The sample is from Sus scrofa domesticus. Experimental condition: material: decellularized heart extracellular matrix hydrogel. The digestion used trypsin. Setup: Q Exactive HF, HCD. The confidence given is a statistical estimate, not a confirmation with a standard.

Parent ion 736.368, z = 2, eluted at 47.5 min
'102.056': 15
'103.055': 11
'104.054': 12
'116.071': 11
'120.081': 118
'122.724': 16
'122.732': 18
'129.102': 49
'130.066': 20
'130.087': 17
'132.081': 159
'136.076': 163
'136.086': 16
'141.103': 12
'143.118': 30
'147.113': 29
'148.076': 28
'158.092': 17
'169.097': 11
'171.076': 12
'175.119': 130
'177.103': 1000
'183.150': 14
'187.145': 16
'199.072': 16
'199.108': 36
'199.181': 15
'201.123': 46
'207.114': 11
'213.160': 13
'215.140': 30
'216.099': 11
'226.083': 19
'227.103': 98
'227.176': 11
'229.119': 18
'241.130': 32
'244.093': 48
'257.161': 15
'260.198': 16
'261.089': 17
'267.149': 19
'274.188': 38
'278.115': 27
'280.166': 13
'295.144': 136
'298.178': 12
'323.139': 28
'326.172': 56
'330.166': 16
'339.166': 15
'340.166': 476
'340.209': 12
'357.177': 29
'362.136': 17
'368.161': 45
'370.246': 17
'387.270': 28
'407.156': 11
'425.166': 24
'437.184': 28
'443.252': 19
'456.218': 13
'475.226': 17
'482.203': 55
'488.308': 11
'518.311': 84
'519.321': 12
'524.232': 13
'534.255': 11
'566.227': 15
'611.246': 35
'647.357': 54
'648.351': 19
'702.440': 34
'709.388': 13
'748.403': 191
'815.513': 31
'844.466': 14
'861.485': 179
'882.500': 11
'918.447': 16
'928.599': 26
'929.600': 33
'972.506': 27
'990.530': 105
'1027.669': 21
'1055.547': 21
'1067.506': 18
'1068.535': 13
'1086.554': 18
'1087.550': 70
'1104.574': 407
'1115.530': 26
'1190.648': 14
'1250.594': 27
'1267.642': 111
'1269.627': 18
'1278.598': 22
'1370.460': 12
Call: [Carbamidomethyl]-FYNELTEMLVR (prob. 85%)
PTMs: carbamidomethylation on the N-terminus
Theoretical neutral mass: 1470.7177 Da
Backbone bonds with an ion: 10 of 10
Measured neutral mass: 1470.721 Da
Stretches of unproven order: none
Matched peaks: y1 175.12 | y2 274.19 | y3 387.27 | y4 518.31 | y5 647.36 | y6 748.40 | y7 861.49 | y8 990.53 | y9 1104.57 | y10 1267.64 | b2 368.16 | b3 482.20 | b4 611.25 | y1-17 158.09 | y2-17 257.16 | y3-17 370.25 | y7-17 844.47 | y9-18 1086.55 | y9-17 1087.55 | a1 177.10 | a2 340.17 | LT-28 internal 187.15 | LV internal 213.16 | LT internal 215.14 | NE-28 internal 216.10 | NE-18 internal 226.08 | NE internal 244.09 | EM internal 261.09 | YN internal 278.12 | NEL-18 internal 339.17 | NEL internal 357.18 | TEM internal 362.14 | YNE internal 407.16 | LTEM internal 475.23 | immonium E 102.06 | immonium M 104.05 | immonium F 120.08 | immonium Y 136.08